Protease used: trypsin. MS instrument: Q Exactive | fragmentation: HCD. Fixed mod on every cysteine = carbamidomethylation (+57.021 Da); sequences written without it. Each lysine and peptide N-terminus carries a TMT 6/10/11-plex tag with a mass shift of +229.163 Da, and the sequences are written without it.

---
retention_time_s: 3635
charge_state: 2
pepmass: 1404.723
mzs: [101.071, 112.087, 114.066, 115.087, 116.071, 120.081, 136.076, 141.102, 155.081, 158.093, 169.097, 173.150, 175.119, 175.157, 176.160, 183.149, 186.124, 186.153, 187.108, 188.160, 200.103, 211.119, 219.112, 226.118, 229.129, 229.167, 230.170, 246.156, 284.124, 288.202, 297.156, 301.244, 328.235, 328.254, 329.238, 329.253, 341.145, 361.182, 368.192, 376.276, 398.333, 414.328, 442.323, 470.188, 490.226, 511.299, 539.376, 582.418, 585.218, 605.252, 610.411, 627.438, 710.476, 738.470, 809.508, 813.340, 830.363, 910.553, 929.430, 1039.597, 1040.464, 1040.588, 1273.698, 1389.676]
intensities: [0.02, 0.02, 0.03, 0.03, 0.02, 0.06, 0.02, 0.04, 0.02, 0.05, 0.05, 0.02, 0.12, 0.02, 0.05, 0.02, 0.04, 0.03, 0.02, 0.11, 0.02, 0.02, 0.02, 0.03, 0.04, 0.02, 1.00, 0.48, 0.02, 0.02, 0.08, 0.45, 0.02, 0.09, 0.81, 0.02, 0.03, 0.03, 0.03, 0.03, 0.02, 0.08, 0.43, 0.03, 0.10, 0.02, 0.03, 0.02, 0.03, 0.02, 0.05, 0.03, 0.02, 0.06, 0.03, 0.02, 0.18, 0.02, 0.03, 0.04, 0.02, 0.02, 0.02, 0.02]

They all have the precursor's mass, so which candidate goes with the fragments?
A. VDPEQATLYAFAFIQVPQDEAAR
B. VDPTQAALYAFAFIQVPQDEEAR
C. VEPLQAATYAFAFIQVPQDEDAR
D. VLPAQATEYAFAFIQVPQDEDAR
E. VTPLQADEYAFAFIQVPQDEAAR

The answer is D. Matched ions (b and y): 3 for A, 3 for B, 10 for C, 16 for D and 3 for E.

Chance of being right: 99%
Peak identities:
| m/z | ion |
|---|---|
| 101.071 | Q immonium |
| 112.087 | R-NH3 immonium |
| 120.081 | F immonium |
| 136.076 | Y immonium |
| 141.102 | int. PA-CO |
| 158.093 | y1-NH3 |
| 169.097 | int. PA |
| 175.119 | y1 |
| 200.103 | int. AQ |
| 219.112 | int. AF |
| 226.118 | int. PQ |
| 229.129 | y2-NH3 |
| 230.170 | intact tag |
| 246.156 | y2 |
| 297.156 | int. PAQ |
| 301.244 | a1 |
| 329.238 | b1 |
| 341.145 | int. PQD |
| 361.182 | y3 |
| 368.192 | int. PAQA |
| 414.328 | a2 |
| 442.323 | b2 |
| 470.188 | int. PQDE |
| 490.226 | y4 |
| 539.376 | b3 |
| 582.418 | a4 |
| 585.218 | int. PQDED |
| 605.252 | y5 |
| 610.411 | b4 |
| 710.476 | a5 |
| 738.470 | b5 |
| 809.508 | b6 |
| 813.340 | y7-NH3 |
| 830.363 | y7 |
| 910.553 | b7 |
| 929.430 | y8 |
| 1039.597 | b8 |
| 1040.464 | y9-NH3 |
| 1273.698 | b10 |